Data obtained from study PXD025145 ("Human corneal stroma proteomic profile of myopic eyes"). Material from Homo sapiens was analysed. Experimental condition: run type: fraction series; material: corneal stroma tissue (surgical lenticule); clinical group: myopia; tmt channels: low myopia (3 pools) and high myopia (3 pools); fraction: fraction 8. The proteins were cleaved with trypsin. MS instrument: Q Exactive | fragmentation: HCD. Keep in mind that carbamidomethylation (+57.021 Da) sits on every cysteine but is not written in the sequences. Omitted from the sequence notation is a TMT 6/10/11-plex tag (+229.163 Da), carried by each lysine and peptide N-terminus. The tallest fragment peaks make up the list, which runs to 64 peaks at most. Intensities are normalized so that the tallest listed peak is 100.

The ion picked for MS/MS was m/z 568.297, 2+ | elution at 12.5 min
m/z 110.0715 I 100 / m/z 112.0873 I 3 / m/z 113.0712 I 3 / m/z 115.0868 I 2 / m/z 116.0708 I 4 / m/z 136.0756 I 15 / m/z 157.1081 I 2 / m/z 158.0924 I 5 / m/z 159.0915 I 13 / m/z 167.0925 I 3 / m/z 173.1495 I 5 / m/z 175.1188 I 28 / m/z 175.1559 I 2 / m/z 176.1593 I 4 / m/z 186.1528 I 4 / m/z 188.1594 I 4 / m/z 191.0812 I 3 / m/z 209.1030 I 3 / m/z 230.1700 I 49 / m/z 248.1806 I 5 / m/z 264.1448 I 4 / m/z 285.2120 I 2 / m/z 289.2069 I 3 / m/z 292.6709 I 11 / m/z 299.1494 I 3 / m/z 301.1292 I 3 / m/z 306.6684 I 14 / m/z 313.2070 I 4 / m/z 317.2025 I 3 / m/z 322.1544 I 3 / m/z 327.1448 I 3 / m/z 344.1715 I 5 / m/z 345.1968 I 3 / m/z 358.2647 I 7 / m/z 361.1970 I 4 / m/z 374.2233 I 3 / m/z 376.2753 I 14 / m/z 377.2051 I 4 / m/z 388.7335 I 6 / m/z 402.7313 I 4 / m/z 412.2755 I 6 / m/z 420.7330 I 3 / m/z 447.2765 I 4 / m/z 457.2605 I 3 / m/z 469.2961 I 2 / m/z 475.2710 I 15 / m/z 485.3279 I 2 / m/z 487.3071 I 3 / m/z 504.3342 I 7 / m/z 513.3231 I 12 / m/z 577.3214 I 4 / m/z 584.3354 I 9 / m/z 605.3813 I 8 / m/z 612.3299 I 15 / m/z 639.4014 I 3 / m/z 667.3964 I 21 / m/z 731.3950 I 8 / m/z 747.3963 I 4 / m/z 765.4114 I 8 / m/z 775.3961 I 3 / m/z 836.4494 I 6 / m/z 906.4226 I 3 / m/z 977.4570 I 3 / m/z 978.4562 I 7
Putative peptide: SGTHYWR (confidence 98%)
Modified residues: only the fixed ones; Molecular formula: C49[13C]4H75N14[15N]O13; Calculated monoisotopic mass: 1134.5773 Da; Share of listed intensity explained: 58%; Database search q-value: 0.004; Organism: Homo sapiens; Neutral mass: 1134.579 Da; Peptide ends: one end was not made by the enzyme
Peak labels:
m/z 110.0715 I 100 <immonium H> / m/z 112.0873 I 3 <immonium R-NH3> / m/z 113.0712 I 3 <none> / m/z 115.0868 I 2 <none> / m/z 116.0708 I 4 <none> / m/z 136.0756 I 15 <immonium Y> / m/z 157.1081 I 2 <y1-H2O> / m/z 158.0924 I 5 <y1-NH3> / m/z 159.0915 I 13 <immonium W> / m/z 167.0925 I 3 <none> / m/z 173.1495 I 5 <none> / m/z 175.1188 I 28 <y1> / m/z 175.1559 I 2 <none> / m/z 176.1593 I 4 <none> / m/z 186.1528 I 4 <none> / m/z 188.1594 I 4 <none> / m/z 191.0812 I 3 <none> / m/z 209.1030 I 3 <none> / m/z 230.1700 I 49 <cleaved tag> / m/z 248.1806 I 5 <none> / m/z 264.1448 I 4 <none> / m/z 285.2120 I 2 <none> / m/z 289.2069 I 3 <a1> / m/z 292.6709 I 11 <none> / m/z 299.1494 I 3 <none> / m/z 301.1292 I 3 <int. HY> / m/z 306.6684 I 14 <b4^2> / m/z 313.2070 I 4 <none> / m/z 317.2025 I 3 <b1> / m/z 322.1544 I 3 <none> / m/z 327.1448 I 3 <none> / m/z 344.1715 I 5 <y2-NH3> / m/z 345.1968 I 3 <none> / m/z 358.2647 I 7 <none> / m/z 361.1970 I 4 <y2> / m/z 374.2233 I 3 <b2> / m/z 376.2753 I 14 <none> / m/z 377.2051 I 4 <none> / m/z 388.7335 I 6 <none> / m/z 402.7313 I 4 <none> / m/z 412.2755 I 6 <none> / m/z 420.7330 I 3 <none> / m/z 447.2765 I 4 <a3> / m/z 457.2605 I 3 <b3-H2O> / m/z 469.2961 I 2 <none> / m/z 475.2710 I 15 <b3> / m/z 485.3279 I 2 <none> / m/z 487.3071 I 3 <none> / m/z 504.3342 I 7 <none> / m/z 513.3231 I 12 <none> / m/z 577.3214 I 4 <none> / m/z 584.3354 I 9 <a4> / m/z 605.3813 I 8 <none> / m/z 612.3299 I 15 <b4> / m/z 639.4014 I 3 <none> / m/z 667.3964 I 21 <none> / m/z 731.3950 I 8 <none> / m/z 747.3963 I 4 <a5> / m/z 765.4114 I 8 <none> / m/z 775.3961 I 3 <b5> / m/z 836.4494 I 6 <none> / m/z 906.4226 I 3 <none> / m/z 977.4570 I 3 <none> / m/z 978.4562 I 7 <none>